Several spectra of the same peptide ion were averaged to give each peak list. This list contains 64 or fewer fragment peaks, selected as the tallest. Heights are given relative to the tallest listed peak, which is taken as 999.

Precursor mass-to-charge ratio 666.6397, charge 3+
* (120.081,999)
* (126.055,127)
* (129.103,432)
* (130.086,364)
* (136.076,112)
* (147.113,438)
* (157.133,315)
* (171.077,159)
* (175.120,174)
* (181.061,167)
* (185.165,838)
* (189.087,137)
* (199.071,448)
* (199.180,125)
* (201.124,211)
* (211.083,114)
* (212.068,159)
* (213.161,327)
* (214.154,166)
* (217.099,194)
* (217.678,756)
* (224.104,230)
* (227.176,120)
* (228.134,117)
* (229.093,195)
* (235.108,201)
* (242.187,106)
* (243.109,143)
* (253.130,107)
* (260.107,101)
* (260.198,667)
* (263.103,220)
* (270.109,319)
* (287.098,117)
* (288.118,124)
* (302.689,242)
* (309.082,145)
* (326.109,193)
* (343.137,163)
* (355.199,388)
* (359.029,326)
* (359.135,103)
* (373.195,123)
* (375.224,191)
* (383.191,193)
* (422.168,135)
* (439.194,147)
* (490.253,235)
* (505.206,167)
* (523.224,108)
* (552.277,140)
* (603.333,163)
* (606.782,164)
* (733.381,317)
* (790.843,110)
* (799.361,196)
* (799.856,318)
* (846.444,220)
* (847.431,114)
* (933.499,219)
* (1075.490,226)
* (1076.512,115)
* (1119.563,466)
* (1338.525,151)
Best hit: ESAIANAEHNDGADIDDLK - 99%
Modifications: none
Calculated mass: 1996.8974 Da
Source protein: Large ribosomal subunit protein uL22 (rplV, P61175)
Species: Escherichia coli
Fragment ions: 147.113 (y1+); 260.198 (y2+); 375.224 (y3+); 490.253 (y4+); 603.333 (y5+); 1075.490 (y10+); 606.782 (y11++); 799.361 (y15++); 288.118 (b3+); 129.103 (y1-H2O+); 130.086 (y1-NH3+); 242.187 (y2-H2O+); 790.843 (y15-NH3++); 199.071 (b2-H2O+); 270.109 (b3-H2O+); 383.191 (b4-H2O+); 189.087 (a2+); 287.098 (internal NDG); 799.856 (y15++ M+1)

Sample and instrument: The sample comes from Escherichia coli. MS/MS fragmentation: HCD.